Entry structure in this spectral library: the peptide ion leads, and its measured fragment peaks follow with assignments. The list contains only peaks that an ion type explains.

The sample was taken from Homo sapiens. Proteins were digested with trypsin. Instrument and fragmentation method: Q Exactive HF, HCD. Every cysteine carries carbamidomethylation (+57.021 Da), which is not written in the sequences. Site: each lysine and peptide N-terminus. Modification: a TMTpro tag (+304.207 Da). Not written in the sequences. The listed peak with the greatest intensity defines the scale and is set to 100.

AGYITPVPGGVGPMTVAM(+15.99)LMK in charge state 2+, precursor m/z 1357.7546
305.215	14	whole tag
311.172	6	int VPGG
348.257	9	a1
368.193	4	int PGGVG
376.252	39	b1
433.274	27	b2
451.321	47	y1
568.342	31	a3
582.361	28	y2
596.337	97	b3
681.427	18	a4
695.446	18	y3
709.422	97	b4
778.483	17	y4-CH4SO
782.474	8	a5
792.460	19	b5-H2O
810.470	100	b5
842.483	8	y4
849.520	25	y5-CH4SO
889.512	4	b6-H2O
907.523	7	b6
913.520	13	y5
948.591	6	y6-CH4SO
978.596	16	a7
1006.592	66	b7
1012.585	3	y6
1049.639	6	y7-CH4SO
1113.638	4	y7
1217.688	4	b10
1218.690	5	b10 iso1
1277.735	6	y9-CH4SO
1316.757	7	b11
1317.758	9	b11 iso1
1334.753	13	y10-CH4SO
1398.750	6	y10
1399.755	8	y10 iso1
1644.918	19	y14-CH4SO
1645.920	32	y14-CH4SO iso1
1708.915	10	y14
1709.919	20	y14 iso1
1841.042	4	y16-CH4SO
Confidence: confident, 99%

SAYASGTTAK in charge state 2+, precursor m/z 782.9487
305.215	44	whole tag
364.251	12	a1
392.247	75	b1
435.289	17	a2
445.275	9	b2-H2O
451.320	100	y1
463.284	67	b2
522.358	53	y2
598.352	28	a3
623.406	46	y3
626.348	86	b3
669.390	11	a4
697.385	74	b4
724.453	20	y4
766.408	6	b5-H2O
773.941	20	p-H2O++
841.440	24	b6
850.497	6	y6-H2O
868.507	68	y6
914.492	8	a7
924.471	6	b7-H2O
939.545	46	y7
942.486	39	b7
1025.524	15	b8-H2O
1043.535	26	b8
1096.561	18	b9-H2O
1102.610	28	y8
1114.572	26	b9
1173.649	16	y9
Confidence: confident, 99%

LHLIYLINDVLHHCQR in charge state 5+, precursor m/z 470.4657
110.072	56	imm. H
136.076	20	imm. Y
175.119	9	y1
187.108	5	int DV-CO
202.083	5	int ND-CO
215.103	2	int DV
223.155	4	int HL-CO
230.077	20	int ND
249.160	5	int IY-CO
251.150	10	int HL
275.126	4	int HH
277.154	2	int IY
278.183	65	b2++
289.096	3	int CQ
298.097	5	int HC
300.637	11	y4++
303.178	6	y2
329.146	16	int NDV
334.725	100	b3++
369.167	27	y5++
391.267	70	b4++
418.299	18	b1
425.709	12	y6++
446.183	3	y3-NH3
463.209	21	y3
472.799	37	b5++
475.243	8	y7++
527.364	3	a2
529.341	3	b6++
532.757	6	y8++
555.358	52	b2
581.267	8	y9-NH3++
583.240	6	y4-NH3
589.779	16	y9++
600.268	62	y4
668.442	19	b3
720.301	3	y5-NH3
737.327	34	y5
781.528	8	b4
850.411	14	y6
Confidence: confident, 99%

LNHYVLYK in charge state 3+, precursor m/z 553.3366
110.072	100	imm. H
136.076	69	imm. Y
224.115	2	int NH-CO
235.144	5	int YV-CO
252.110	2	int NH
263.139	3	int YV
273.135	2	int HY-CO
301.129	2	int HY
305.215	6	whole tag
326.200	1	b3-H2O++
326.690	3	b3-NH3++
335.204	66	b3++
390.305	2	a1
408.223	2	b4-NH3++
415.173	1	int NHY
416.736	21	b4++
418.299	12	b1
451.321	30	y1
466.270	6	b5++
504.347	5	a2
532.342	99	b2
614.384	32	y2
641.407	12	a3
652.375	7	b3-NH3
669.402	40	b3
727.469	26	y3
804.469	1	a4
826.538	12	y4
832.464	3	b4
931.532	1	b5
989.602	1	y5
Confidence: confident, 99%